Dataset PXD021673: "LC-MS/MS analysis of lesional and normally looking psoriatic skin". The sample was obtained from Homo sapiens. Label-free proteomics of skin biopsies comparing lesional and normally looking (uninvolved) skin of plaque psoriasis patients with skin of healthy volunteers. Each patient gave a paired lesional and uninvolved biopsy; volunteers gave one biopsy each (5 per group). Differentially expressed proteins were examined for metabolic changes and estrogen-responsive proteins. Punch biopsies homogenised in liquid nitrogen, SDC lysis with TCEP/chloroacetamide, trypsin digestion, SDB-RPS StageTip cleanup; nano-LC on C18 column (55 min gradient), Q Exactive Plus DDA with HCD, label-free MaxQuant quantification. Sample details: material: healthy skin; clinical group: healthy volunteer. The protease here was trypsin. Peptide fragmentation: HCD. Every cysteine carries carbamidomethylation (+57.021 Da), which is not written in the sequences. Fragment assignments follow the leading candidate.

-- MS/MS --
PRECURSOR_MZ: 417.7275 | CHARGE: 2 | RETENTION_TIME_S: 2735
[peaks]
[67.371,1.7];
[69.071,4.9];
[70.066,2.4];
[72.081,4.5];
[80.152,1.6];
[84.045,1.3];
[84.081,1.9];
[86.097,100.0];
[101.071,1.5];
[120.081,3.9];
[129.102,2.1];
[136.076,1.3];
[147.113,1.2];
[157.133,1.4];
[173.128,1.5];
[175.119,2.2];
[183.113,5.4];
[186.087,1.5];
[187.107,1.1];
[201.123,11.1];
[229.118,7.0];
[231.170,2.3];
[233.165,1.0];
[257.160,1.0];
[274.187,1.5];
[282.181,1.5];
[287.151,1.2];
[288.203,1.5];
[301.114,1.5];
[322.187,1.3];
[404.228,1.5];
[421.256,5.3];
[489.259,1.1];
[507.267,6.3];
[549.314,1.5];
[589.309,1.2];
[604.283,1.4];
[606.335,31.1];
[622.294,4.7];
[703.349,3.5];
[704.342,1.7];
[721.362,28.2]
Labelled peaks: {"72.081": "V immonium", "84.045": "Q-NH3 immonium", "86.097": "L/I immonium", "101.071": "Q immonium", "120.081": "F immonium", "186.087": "internal GQ", "201.123": "a2", "229.118": "b2", "257.160": "y2-NH3", "274.187": "y2", "301.114": "internal DGQ", "404.228": "y3-NH3", "421.256": "y3", "489.259": "internal GQFR", "549.314": "y4", "589.309": "y5-NH3", "606.335": "y5", "703.349": "y6-H2O", "704.342": "y6-NH3", "721.362": "y6"}
Call: IDGQFRV (99%)
Monoisotopic mass: 833.4396 Da
Precursor error: +1.1 ppm
Intensity explained: 81%
Bond coverage: 5 of 6
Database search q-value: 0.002
From protein: Apolipoprotein B-100 (APOB, P04114)
Location: 1486-1492
Organism: Homo sapiens
Precursor neutral mass: 833.440 Da
Residues whose order the peaks leave open: R6-V7